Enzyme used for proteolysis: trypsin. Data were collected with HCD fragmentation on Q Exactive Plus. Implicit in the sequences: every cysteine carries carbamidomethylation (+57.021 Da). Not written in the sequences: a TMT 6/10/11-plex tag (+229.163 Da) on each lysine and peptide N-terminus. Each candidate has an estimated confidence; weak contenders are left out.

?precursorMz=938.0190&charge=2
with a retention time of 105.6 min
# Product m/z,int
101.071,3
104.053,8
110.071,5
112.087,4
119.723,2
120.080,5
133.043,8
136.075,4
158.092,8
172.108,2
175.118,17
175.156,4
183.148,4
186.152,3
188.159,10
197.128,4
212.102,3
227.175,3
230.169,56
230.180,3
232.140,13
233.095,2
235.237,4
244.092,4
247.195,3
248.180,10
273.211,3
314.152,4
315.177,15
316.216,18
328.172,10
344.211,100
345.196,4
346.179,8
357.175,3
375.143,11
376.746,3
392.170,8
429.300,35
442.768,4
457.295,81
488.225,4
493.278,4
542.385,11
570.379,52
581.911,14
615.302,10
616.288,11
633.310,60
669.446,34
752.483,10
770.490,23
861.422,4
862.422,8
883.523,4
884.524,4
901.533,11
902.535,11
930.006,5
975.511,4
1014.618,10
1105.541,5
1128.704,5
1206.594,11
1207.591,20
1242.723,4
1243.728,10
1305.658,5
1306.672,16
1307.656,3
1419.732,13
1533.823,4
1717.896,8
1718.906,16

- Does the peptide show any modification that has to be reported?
  None to report.

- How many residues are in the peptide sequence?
  Length: 14 residues.

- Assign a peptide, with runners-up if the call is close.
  {"NLLVTMLIDQLCGR": "99%"}

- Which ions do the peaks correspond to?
  101.071 imm(Q); 104.053 imm(M); 112.087 imm(R-NH3); 133.043 imm(C(cam)); 158.092 y1-NH3; 175.118 y1; 227.175 int. LL; 230.169 cleaved tag; 232.140 y2; 233.095 int. TM; 244.092 int. DQ; 316.216 a1; 344.211 b1; 346.179 int. TML; 357.175 int. IDQ; 375.143 y3-NH3; 392.170 y3; 429.300 a2; 457.295 b2; 488.225 y4-NH3; 542.385 a3; 570.379 b3; 616.288 y5-NH3; 633.310 y5; 669.446 b4; 752.483 b5-H2O; 770.490 b5; 861.422 y7; 883.523 b6-H2O; 884.524 b6-H2O M+1; 901.533 b6; 902.535 b6 M+1; 1014.618 b7; 1105.541 y9; 1206.594 y10; 1242.723 b9; 1305.658 y11